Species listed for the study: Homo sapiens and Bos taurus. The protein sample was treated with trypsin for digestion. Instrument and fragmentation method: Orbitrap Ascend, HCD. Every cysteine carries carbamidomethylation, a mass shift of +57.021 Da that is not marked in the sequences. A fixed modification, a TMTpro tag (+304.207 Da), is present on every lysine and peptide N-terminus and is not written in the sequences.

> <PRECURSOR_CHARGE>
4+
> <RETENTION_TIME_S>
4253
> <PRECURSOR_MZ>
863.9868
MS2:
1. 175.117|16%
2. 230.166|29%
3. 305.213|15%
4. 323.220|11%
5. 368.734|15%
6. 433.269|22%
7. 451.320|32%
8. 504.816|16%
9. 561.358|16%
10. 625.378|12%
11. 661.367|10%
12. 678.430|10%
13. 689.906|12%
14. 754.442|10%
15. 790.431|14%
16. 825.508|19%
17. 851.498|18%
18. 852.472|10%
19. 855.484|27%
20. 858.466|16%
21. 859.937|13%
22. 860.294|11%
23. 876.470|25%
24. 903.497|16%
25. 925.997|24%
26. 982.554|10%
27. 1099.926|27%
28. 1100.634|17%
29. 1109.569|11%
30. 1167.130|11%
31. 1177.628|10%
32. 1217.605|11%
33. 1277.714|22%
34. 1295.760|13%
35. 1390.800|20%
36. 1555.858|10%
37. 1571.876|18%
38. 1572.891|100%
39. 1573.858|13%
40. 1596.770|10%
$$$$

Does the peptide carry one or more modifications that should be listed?
No, none to report.

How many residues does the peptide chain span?
Length: 22 residues.

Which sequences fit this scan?
DKGVLQEEEDVLVNVNLVDKER
Estimated probability: 0.99

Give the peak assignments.
mz,ion
876.470,b10^2
925.997,b11^2
1390.800,y9
851.498,y4
561.358,b5^2
504.816,b4^2
175.117,y1
368.734,y3^2
305.213,intact tag
689.906,b7^2
754.442,b8^2
982.554,b12^2